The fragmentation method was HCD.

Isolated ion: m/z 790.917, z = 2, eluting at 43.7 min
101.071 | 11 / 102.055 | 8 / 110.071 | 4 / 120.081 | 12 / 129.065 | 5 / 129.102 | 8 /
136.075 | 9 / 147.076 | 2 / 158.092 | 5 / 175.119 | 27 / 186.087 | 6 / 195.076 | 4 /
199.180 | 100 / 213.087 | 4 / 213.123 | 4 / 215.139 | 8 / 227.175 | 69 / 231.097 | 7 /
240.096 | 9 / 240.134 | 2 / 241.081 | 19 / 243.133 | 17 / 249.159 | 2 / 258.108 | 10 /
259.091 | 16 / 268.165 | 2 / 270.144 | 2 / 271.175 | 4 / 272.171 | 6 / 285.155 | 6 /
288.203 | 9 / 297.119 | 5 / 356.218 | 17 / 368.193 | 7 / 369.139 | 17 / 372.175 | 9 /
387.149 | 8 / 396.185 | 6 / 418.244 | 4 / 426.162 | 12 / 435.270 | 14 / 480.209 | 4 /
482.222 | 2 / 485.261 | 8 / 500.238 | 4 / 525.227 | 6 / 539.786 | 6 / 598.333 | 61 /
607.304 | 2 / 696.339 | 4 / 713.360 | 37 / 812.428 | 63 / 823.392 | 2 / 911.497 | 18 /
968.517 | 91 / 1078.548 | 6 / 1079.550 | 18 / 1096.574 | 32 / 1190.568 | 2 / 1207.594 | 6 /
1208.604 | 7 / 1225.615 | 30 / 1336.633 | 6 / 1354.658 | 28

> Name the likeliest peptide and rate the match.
{"LLEEQGVVDYFLR": 0.99}

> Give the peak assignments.
y1 175.119
y2 288.203
y3 435.270
y4 598.333
y5 713.360
y6 812.428
y7 911.497
y8 968.517
y9 1096.574
y10 1225.615
y11 1354.658
b2 227.175
b3 356.218
b4 485.261
y1-17 158.092
y2-17 271.175
y3-17 418.244
y5-17 696.339
y9-17 1079.550
y9-18^2+ 539.786
a2 199.180
int(QG) 186.087
int(LE-28) 215.139
int(EE-28) 231.097
int(EQ-18) 240.096
int(EE-18) 241.081
int(LE) 243.133
int(EQ) 258.108
int(EE) 259.091
int(QGV) 285.155
int(EEQ-18) 369.139
int(LEE) 372.175
int(EEQ) 387.149
int(DYF) 426.162
int(LEEQ) 500.238
Q immonium 101.071
E immonium 102.055
F immonium 120.081
Y immonium 136.075

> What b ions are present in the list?
b2, b3 and b4.

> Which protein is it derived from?
CTP synthase 1 (CTPS1, P17812), residues 256 to 268.